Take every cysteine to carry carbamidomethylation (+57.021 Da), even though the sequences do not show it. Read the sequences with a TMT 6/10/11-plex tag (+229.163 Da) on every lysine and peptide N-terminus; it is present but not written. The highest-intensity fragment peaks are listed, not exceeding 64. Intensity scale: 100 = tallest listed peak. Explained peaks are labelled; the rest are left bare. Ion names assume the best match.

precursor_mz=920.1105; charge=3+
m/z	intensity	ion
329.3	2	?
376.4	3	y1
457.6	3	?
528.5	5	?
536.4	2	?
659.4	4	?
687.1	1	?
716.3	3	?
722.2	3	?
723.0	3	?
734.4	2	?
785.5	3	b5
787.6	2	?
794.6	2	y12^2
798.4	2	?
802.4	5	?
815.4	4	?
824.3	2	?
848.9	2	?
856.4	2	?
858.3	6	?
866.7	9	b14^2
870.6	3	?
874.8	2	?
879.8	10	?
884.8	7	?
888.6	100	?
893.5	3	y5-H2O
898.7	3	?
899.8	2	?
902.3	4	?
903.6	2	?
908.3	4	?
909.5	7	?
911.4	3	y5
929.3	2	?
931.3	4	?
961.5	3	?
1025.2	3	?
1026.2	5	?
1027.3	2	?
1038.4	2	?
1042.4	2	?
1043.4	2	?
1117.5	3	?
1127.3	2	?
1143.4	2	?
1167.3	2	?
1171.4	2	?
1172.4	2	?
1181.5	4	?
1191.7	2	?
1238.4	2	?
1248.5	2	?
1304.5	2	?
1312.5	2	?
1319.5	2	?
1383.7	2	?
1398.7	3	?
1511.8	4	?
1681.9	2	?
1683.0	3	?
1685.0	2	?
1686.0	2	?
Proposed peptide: IAELEEEQSQGSTTN[Deamidated]SDWM[Oxidation]K, medium; or IAELEEEQSQGSTTN[Deamidated]SDW[Oxidation]MK, very low
The site of the modification is ambiguous.
Protein match: Microtubule-associated protein 1B (MAP1B, P46821)
Location: 328-347
Taxon: Homo sapiens
Observed mass: 2757.310 Da

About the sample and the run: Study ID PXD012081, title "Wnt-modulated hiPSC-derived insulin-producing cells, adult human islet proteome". Taxon: Homo sapiens. Recorded for this sample: run type: fraction series; material: hiPSC-derived pancreatic endocrine cells and adult pancreatic islets (mixed in TMT pool); extract: basic pH reversed-phase peptide fraction. Protease used: trypsin. MS/MS on Orbitrap Fusion, fragmentation by CID. Low-resolution MS/MS; allow 0.5 m/z on fragment masses.